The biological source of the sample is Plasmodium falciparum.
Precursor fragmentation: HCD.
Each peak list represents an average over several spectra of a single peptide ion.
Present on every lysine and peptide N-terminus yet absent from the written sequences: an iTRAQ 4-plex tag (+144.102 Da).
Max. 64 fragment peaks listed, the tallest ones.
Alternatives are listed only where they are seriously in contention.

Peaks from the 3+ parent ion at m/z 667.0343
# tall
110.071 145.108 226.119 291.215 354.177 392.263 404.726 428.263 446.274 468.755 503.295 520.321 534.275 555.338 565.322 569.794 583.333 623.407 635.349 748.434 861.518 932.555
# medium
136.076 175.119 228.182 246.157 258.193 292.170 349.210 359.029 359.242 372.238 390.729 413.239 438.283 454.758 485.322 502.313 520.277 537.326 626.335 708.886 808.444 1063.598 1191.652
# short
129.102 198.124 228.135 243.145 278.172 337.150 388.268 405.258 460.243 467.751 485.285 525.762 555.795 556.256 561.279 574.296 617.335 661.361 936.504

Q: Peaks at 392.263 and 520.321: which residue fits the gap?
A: Gap 128.058: glutamine (Q), residue mass 128.059.

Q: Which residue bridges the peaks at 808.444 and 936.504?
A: Measured gap 128.060 versus residue mass 128.059: a match to glutamine (Q).

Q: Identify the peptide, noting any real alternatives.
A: TLSHPQQMALLDQTK [0.99]

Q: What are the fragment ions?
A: 468.755 -> b7^2+, 291.215 -> y1, 635.349 -> y4, 569.794 -> b9^2+, 565.322 -> b4-H2O, 583.333 -> b4, 555.338 -> a4, 392.263 -> y2, 503.295 -> y3-NH3, 534.275 -> b8^2+, 748.434 -> y5, 226.119 -> int. PQ, 145.108 -> intact tag, 404.726 -> b6^2+, 428.263 -> b3-H2O, 110.071 -> imm(H), 520.321 -> y3, 354.177 -> int. PQQ, 446.274 -> b3, 861.518 -> y6, 932.555 -> y7, 413.239 -> int. ALLD, 502.313 -> y3-H2O, 626.335 -> b10^2+, 708.886 -> y11^2+, 359.242 -> b2, 1063.598 -> y8, 246.157 -> b1, 1191.652 -> y9, 808.444 -> b6, 292.170 -> b4^2+, 561.279 -> b9-NH3^2+, 556.256 -> int. PQQMA, 525.762 -> b8-NH3^2+, 617.335 -> y4-H2O, 198.124 -> int. PQ-CO, 661.361 -> precursor-NH3^3+, 460.243 -> b7-NH3^2+, 936.504 -> b7

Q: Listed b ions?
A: b1, b2, b3, b4, b6, b7, b8, b9 and b10.